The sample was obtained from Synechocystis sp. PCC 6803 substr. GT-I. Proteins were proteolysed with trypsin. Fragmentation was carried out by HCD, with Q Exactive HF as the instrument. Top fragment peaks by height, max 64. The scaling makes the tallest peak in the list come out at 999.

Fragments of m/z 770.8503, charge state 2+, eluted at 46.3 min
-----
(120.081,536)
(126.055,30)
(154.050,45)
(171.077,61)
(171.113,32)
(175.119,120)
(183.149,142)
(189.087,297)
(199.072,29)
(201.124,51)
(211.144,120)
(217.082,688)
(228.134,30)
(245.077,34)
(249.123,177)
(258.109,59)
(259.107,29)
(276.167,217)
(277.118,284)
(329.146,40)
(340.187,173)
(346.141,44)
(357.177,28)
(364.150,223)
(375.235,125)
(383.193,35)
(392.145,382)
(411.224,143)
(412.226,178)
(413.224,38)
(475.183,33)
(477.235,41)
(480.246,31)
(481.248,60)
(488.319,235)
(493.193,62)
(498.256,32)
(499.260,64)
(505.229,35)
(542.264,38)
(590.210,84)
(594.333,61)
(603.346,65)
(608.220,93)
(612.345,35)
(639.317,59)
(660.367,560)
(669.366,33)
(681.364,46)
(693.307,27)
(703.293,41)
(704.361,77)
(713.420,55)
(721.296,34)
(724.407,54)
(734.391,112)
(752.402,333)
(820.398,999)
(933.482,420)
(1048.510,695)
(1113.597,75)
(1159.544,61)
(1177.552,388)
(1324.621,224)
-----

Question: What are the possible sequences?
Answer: SEFEDLC[+57.0215]GDLVTR (prob. 99%)

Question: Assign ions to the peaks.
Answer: 820.398 y7, 1048.510 y9, 217.082 b2, 660.367 y6, 120.081 F immonium, 933.482 y8, 1177.552 y10, 392.145 internal FED, 189.087 a2, 277.118 internal EF, 488.319 y4, 1324.621 y11, 364.150 b3, 276.167 y2, 249.123 internal EF-CO, 375.235 y3, 175.119 y1, 608.220 b5, 590.210 b5-H2O, 603.346 y5, 493.193 b4, 1159.544 y10-H2O, 201.124 internal VT, 346.141 b3-H2O, 703.293 b6-H2O, 505.229 internal FEDL, 245.077 internal ED, 475.183 b4-H2O, 259.107 internal EF-H2O, 199.072 b2-H2O

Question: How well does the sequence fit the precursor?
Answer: The m/z should be 770.8510 in theory, so the error is -1.0 ppm.

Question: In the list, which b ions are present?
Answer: b2, b3, b4 and b5.

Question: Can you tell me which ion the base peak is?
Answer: Identity of m/z 820.398: y7 - the last 7 residues (CGDLVTR), charge 1+.

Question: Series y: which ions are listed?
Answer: y1, y2, y3, y4, y5, y6, y7, y8, y9, y10 and y11.